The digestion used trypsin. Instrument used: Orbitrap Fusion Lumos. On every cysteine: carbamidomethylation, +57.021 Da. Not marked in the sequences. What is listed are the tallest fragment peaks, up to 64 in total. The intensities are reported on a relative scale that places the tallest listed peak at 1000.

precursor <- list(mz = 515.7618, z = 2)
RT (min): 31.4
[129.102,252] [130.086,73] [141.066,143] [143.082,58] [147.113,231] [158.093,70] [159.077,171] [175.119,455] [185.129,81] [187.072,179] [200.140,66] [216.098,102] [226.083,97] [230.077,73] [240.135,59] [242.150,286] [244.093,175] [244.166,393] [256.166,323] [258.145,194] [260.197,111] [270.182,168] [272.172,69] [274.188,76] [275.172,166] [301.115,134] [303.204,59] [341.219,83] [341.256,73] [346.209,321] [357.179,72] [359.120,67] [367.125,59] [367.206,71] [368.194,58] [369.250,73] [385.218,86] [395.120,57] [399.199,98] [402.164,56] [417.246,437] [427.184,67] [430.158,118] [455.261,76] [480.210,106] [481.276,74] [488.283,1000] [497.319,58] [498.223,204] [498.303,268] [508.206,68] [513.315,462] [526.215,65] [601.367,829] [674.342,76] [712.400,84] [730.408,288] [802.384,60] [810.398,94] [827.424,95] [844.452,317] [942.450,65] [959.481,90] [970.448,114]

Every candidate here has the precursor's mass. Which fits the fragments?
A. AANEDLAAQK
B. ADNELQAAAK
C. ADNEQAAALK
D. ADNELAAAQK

D fits best. Count the b and y ions that match: 6 for A, 9 for B, 9 for C and 12 for D.

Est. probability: 99%
Marked peaks:
- y1-H2O+, 129.102
- y1-NH3+, 130.086
- int AA, 143.082
- y1+, 147.113
- a2+, 159.077
- int LA, 185.129
- b2+, 187.072
- int NE-CO, 216.098
- int NE-H2O, 226.083
- int DN, 230.077
- int NE, 244.093
- int LAA, 256.166
- y2-NH3+, 258.145
- y2+, 275.172
- b3+, 301.115
- y3+, 346.209
- int NEL, 357.179
- int DNE, 359.120
- a4+, 402.164
- y4+, 417.246
- b4+, 430.158
- y5+, 488.283
- b5-NH3+, 526.215
- y6+, 601.367
- y7-H2O+, 712.400
- y7+, 730.408
- y8-NH3+, 827.424
- y8+, 844.452
- y9-NH3+, 942.450
- y9+, 959.481